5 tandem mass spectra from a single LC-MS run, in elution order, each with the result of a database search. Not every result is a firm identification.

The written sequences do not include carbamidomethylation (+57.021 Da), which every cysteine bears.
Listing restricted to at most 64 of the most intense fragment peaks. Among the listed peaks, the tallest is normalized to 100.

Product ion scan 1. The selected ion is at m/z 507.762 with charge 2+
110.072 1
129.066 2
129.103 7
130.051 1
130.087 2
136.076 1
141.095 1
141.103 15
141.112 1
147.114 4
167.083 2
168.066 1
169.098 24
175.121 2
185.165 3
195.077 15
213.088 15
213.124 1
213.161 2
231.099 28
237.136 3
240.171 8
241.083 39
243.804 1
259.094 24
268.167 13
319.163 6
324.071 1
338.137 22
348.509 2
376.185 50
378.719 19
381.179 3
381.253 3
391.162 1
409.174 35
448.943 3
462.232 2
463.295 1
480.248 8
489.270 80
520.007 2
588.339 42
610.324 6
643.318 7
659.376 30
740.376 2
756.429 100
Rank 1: EEPAVLGGDK
Match confidence: very strong, 99%
PTMs: none
Cleavages seen: 7 of 9
Taxon: Homo sapiens
Residues whose order the peaks leave open: G8-D9
Peak identities: 129.103: y1-H2O; 130.087: y1-NH3; 141.103: PA-CO internal; 147.114: y1; 169.098: PA internal; 185.165: VL-CO internal; 213.161: VL internal; 231.099: a2; 241.083: b2-H2O; 259.094: b2; 268.167: PAV internal; 319.163: y3; 338.137: b3-H2O; 376.185: y4; 378.719: y8^2; 381.253: PAVL internal; 409.174: b4-H2O; 489.270: y5; 588.339: y6; 659.376: y7; 756.429: y8

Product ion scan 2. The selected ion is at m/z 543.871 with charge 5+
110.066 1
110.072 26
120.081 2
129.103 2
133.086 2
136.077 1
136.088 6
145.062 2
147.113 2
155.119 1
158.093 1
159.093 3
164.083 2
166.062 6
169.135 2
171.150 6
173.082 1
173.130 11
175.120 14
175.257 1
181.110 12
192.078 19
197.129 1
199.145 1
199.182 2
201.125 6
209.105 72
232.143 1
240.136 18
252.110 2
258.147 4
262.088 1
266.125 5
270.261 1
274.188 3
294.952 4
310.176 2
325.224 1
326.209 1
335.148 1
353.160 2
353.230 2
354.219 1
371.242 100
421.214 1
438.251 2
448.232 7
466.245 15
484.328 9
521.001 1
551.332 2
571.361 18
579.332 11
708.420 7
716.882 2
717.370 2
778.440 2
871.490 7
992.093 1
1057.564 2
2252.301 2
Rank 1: AHGSLLMM(ox)NHPTNTHWYHSLPVR
Match confidence: moderate, 65%
Alternatives: AHGSLLM(ox)MNHPTNTHWYHSLPVR - very weak, 35%
Taxon: Homo sapiens
Peak identities for the leading candidate: 110.072: immonium H; 136.077: immonium Y; 145.062: GS internal; 158.093: y1-NH3; 159.093: immonium W; 169.135: PV-CO internal; 173.130: SL-CO internal; 175.120: y1; 181.110: a2; 197.129: PV internal; 201.125: SL internal; 209.105: b2; 240.136: GSL-H2O internal; 252.110: NH internal; 258.147: GSL internal; 262.088: M(ox)N internal; 266.125: b3; 274.188: y2; 335.148: b4-H2O; 353.160: b4; 353.230: y3-H2O; 354.219: y3-NH3; 371.242: y3; 438.251: a5; 448.232: b5-H2O; 466.245: b5; 484.328: y4; 551.332: a6; 571.361: y5; 579.332: b6; 708.420: y6; 871.490: y7; 1057.564: y8

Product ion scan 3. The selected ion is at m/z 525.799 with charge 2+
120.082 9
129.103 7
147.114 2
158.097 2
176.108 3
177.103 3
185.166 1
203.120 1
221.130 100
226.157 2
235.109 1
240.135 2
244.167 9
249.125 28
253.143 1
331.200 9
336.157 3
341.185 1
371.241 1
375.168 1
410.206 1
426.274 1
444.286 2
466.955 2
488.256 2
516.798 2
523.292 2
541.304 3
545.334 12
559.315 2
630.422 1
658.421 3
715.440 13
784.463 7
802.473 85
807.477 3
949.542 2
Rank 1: TFSGLTLSPK
Match confidence: very strong, 99%
PTMs: none
Cleavages seen: 9 of 9
Taxon: Homo sapiens
Residues whose order the peaks leave open: none
Peak identities: 120.082: immonium F; 129.103: y1-H2O; 147.114: y1; 221.130: a2; 226.157: y2-H2O; 235.109: FS internal; 244.167: y2; 249.125: b2; 331.200: y3; 336.157: b3; 375.168: b4-H2O; 426.274: y4-H2O; 444.286: y4; 488.256: b5-H2O; 516.798: precursor-H2O^2; 545.334: y5; 658.421: y6; 715.440: y7; 784.463: y8-H2O; 802.473: y8; 949.542: y9

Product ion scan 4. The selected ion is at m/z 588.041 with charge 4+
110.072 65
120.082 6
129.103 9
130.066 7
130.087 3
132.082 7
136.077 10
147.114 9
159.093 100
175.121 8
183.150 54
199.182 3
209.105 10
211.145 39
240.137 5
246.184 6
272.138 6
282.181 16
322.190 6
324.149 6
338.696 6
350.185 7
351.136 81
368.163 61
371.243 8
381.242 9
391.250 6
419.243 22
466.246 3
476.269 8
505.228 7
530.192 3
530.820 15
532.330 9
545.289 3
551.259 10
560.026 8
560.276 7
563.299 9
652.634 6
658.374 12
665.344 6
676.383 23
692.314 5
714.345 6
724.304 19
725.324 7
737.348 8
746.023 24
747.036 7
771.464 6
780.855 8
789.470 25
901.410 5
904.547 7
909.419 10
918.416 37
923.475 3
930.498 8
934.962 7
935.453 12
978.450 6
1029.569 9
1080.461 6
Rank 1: LPLAHGSLLMM(ox)NHPTNTHWY
Match confidence: weak, 45%
Alternatives: LPLAHGSLLM(ox)MNHPTNTHWY - weak, 40%
Taxon: Homo sapiens
Peak identities for the leading candidate: 110.072: immonium H; 136.077: immonium Y; 159.093: immonium W; 183.150: a2; 209.105: AH internal; 211.145: b2; 282.181: PLA internal; 322.190: LAH internal; 324.149: HW internal; 338.696: b7^2; 368.163: y2; 419.243: PLAH internal; 476.269: PLAHG internal; 505.228: y3; 530.192: MM(ox)NH internal; 532.330: b5; 551.259: PTNTH internal; 563.299: PLAHGS internal; 658.374: b7-H2O; 676.383: b7; 724.304: y11^2; 737.348: PTNTHW internal; 746.023: y19^3; 771.464: b8-H2O; 780.855: y12^2; 789.470: b8; 909.419: y15^2; 918.416: y7

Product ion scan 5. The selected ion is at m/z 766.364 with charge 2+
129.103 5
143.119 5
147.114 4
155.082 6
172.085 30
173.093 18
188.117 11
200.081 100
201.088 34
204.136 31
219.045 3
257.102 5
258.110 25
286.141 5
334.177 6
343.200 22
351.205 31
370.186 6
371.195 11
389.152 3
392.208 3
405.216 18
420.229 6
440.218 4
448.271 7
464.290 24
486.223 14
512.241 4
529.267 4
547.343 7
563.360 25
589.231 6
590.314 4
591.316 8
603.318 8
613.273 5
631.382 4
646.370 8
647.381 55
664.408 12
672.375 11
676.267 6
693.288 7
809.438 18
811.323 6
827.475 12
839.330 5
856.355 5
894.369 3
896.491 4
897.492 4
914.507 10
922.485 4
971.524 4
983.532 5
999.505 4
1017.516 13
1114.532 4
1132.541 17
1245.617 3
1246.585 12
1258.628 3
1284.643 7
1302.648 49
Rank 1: (carb)-EGLDCSYTVLFGK
Match confidence: very strong, 99%
PTMs: carbamylation on the N-terminus
Cleavages seen: 9 of 12
Taxon: Homo sapiens
Residues whose order the peaks leave open: E1-G2, L3-C5
Peak identities: 129.103: y1-H2O; 147.114: y1; 204.136: y2; 286.141: GLD internal; 334.177: y3-NH3; 351.205: y3; 389.152: LDC internal; 464.290: y4; 563.360: y5; 647.381: y6-NH3; 664.408: y6; 827.475: y7; 896.491: y8-H2O; 897.492: y8-H2O+i; 914.507: y8; 1284.643: y11-H2O; 1302.648: y11

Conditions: The specimen is from Homo sapiens. The spectra were recorded with HCD fragmentation.